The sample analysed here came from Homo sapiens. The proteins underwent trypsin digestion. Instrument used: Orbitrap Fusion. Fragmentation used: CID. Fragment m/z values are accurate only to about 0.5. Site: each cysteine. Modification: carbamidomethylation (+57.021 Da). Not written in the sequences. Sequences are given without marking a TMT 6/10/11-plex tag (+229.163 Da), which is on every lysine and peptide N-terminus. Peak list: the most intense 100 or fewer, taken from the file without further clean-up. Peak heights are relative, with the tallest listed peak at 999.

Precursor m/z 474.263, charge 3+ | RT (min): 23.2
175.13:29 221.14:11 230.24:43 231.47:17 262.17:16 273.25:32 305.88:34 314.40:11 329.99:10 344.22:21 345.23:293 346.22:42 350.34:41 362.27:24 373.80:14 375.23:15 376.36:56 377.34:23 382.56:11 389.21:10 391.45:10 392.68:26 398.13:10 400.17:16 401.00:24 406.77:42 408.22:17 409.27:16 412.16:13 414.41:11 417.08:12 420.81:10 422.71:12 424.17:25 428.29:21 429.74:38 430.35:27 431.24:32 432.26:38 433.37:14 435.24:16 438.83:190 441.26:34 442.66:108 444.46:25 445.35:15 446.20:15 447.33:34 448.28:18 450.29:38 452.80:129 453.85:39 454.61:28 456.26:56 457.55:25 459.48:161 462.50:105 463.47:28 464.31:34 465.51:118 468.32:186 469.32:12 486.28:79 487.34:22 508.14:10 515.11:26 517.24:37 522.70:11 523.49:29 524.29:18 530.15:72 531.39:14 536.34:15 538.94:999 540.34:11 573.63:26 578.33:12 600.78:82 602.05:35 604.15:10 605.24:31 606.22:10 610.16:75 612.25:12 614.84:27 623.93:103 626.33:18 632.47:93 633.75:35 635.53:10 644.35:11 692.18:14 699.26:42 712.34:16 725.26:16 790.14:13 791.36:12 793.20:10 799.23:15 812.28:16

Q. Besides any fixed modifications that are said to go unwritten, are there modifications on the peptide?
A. No, none to report.

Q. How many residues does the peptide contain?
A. It contains 10 residues.

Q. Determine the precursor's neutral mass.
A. Computed: 1419.767 Da. Method: (m/z − 1.00728) × 3.

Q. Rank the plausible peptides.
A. DPYSSRPLTR [0.99]

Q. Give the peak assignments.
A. y1 = 175.13; b1 = 345.23; b6-H2O++ = 459.48; y4 = 486.28; y4 iso1 = 487.34; y9++ = 538.94; b3 = 605.24; b3 iso1 = 606.22; b9++ = 623.93

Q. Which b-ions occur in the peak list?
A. b1, b3 and b9.

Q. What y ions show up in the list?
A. y1, y4 and y9.

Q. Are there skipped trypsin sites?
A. Missed sites: 0.